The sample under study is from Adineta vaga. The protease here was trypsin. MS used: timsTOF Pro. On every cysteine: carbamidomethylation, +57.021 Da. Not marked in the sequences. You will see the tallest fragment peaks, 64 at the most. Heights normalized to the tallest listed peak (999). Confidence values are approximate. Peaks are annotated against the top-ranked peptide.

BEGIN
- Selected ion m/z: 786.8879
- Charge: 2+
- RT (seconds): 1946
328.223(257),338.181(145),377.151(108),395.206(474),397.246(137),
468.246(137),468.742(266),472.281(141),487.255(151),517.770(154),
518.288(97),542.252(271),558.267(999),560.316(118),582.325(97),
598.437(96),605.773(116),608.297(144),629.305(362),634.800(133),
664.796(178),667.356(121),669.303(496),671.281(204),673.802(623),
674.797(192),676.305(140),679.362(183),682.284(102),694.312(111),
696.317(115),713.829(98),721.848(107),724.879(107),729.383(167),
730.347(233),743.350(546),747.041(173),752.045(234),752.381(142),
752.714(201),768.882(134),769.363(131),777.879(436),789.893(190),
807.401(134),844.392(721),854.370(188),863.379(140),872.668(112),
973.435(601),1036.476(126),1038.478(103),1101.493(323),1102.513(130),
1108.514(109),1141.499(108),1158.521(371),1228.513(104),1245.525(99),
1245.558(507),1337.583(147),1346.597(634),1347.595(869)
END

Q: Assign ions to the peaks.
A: 328.22 -> b3; 395.21 -> y3; 397.25 -> b4-18; 472.28 -> b5; 542.25 -> y9-18(2+); 558.27 -> y4; 582.33 -> b6-18; 629.31 -> y5; 664.80 -> y12-18(2+); 673.80 -> y12(2+); 729.38 -> b7; 730.35 -> y13(2+); 743.35 -> y6; 777.88 -> prec-18(2+); 844.39 -> y7; 973.44 -> y8; 1101.49 -> y9; 1141.50 -> y10-17; 1158.52 -> y10; 1228.51 -> y11-17; 1245.56 -> y11; 1346.60 -> y12; 1347.60 -> y12 M+1

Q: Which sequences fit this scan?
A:
1) ILTSGQETNAYYGR: almost certain

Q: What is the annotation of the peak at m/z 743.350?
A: The ion at m/z 743.350 is y6, corresponding to the last 6 residues (NAYYGR), charge 1+.